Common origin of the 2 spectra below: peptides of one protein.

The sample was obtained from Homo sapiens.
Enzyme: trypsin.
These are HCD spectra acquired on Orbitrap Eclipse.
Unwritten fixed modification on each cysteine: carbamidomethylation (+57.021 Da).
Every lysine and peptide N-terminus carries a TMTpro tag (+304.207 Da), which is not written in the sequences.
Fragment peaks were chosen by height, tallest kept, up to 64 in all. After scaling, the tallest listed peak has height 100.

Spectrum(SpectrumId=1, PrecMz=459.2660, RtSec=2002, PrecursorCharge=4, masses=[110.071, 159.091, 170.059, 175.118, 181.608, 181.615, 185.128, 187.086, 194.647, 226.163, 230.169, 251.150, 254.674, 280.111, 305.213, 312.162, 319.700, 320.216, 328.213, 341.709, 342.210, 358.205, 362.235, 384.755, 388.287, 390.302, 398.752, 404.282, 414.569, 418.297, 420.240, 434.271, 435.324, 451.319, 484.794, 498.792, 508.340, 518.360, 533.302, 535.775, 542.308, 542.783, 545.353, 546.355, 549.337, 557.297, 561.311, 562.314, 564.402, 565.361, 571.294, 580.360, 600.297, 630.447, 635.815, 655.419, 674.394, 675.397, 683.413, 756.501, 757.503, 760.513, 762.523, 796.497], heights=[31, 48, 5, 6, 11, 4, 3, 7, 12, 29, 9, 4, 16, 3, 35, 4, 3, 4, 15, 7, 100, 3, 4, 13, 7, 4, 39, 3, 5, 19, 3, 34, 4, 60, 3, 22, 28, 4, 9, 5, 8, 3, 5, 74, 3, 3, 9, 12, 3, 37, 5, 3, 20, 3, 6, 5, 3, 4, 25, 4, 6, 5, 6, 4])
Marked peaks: 451.319 y1, 226.163 y1^2, 508.340 y2, 254.674 y2^2, 565.361 y3, 418.297 b1, 546.355 b2, 683.413 b3, 342.210 b3^2, 796.497 b4, 398.752 b4^2, 434.271 b5^2, 498.792 b6^2, 542.308 b7^2, 533.302 b7-18^2, 390.302 a1, 518.360 a2, 655.419 a3, 185.128 internal-LA, 251.150 internal-HL, 110.071 imm(H), 159.091 imm(W), 305.213 tag ion
Matches: {"LQHLAESWGGK": "near certain"}

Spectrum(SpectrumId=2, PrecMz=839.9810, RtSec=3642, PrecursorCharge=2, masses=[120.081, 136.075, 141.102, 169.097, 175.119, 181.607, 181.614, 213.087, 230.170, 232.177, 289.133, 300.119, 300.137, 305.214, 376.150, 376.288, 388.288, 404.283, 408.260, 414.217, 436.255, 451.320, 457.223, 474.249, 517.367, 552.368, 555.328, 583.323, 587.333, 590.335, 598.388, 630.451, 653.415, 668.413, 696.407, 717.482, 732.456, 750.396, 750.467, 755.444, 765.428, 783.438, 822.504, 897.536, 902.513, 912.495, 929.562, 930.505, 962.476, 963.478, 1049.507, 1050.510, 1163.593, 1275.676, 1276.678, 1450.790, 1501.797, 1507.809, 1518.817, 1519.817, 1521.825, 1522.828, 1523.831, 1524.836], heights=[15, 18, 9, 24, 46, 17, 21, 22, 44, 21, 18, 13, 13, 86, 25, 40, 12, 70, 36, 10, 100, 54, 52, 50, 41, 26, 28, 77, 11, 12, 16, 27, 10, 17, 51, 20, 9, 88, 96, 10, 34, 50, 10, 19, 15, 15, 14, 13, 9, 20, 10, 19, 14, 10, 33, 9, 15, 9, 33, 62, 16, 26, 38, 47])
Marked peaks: 175.119 y1, 474.249 y4, 587.333 y5, 750.396 y6, 962.476 y8, 1049.507 y9, 1275.676 y11, 404.283 b1, 517.367 b2, 630.451 b3, 717.482 b4, 929.562 b6, 289.133 y2-17, 457.223 y4-17, 376.288 a1, 300.119 internal-SPD, 300.137 internal-PAM, 376.150 internal-PDY, 136.075 imm(Y), 305.214 tag ion
Matches: {"VLLSPDYLPAMR": "near certain"}

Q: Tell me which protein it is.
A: E3 ubiquitin-protein ligase HUWE1 (HUWE1, Q7Z6Z7).